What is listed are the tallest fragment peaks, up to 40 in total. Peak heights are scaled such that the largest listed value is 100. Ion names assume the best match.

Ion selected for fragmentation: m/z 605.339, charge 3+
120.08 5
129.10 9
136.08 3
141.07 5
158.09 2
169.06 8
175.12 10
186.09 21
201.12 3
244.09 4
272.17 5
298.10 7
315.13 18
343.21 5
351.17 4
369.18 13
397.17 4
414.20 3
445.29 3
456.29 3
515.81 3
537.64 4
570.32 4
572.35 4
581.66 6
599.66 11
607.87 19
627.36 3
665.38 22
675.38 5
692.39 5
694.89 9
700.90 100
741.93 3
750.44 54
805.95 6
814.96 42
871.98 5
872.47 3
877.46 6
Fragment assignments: 158.09 [a_2], 169.06 [b_2-17], 175.12 [y_1], 186.09 [b_2], 244.09 [int NE], 298.10 [b_3-17], 315.13 [b_3], 397.17 [b_4-17], 414.20 [b_4], 445.29 [y_4], 515.81 [y_9(2+)], 570.32 [b_11(2+)], 572.35 [y_10(2+)], 581.66 [y_16(3+)], 599.66 [p-17(3+)], 607.87 [y_11(2+)], 665.38 [y_12(2+)], 675.38 [y_6], 692.39 [y_13-17(2+)], 700.90 [y_13(2+)], 750.44 [y_14(2+)], 805.95 [y_15-18(2+)], 814.96 [y_15(2+)], 871.98 [y_16(2+)]
Best match: ANEVADAIRKATEAAKR
Match probability: 90%
PTMs: none | Calculated monoisotopic mass: 1812.9806 Da | Matched intensity: 81% | Backbone bonds with an ion: 11 of 16 | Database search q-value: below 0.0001 | Source protein: Small ribosomal subunit protein uS5 (rpsE, B2UQM7) | Location: 49-65 | Protein's organism: Akkermansia muciniphila | Measured neutral mass: 1812.995 Da

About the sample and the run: The sample is from Akkermansia muciniphila ATCC BAA-835. Digestion enzyme: trypsin. Fragment spectra were generated by HCD and measured on Orbitrap Exploris 480.